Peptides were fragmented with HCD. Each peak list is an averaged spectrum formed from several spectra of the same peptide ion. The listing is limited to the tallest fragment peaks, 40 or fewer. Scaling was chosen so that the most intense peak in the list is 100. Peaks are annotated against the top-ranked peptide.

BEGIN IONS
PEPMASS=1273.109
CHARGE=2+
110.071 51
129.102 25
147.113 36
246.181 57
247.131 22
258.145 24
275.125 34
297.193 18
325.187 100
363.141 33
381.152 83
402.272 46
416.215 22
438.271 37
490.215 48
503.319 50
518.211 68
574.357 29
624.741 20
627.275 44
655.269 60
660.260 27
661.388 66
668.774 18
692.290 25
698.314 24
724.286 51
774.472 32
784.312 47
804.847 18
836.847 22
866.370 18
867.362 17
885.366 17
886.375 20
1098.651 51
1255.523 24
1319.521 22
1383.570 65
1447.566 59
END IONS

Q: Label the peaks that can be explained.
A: [(147.113, "y1"), (246.181, "y2"), (402.272, "y4"), (503.319, "y5"), (574.357, "y6"), (661.388, "y7"), (774.472, "y8"), (1098.651, "y11"), (381.152, "b3"), (518.211, "b4"), (655.269, "b5"), (784.312, "b6"), (885.366, "b7"), (660.260, "b11(2+)"), (1447.566, "b12"), (724.286, "b12(2+)"), (836.847, "b14(2+)"), (886.375, "b15(2+)"), (129.102, "y1-H2O"), (363.141, "b3-H2O"), (1255.523, "b11-CH4SO"), (1383.570, "b12-CH4SO"), (490.215, "a4"), (627.275, "a5"), (247.131, "int. HH-CO"), (258.145, "int. TGV"), (275.125, "int. HH"), (325.187, "int. PQV"), (438.271, "int. PQVI"), (110.071, "H immonium")]

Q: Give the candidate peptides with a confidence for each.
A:
  NEHHHETM(+15.99)SEAQPQVISATGVVK (99%)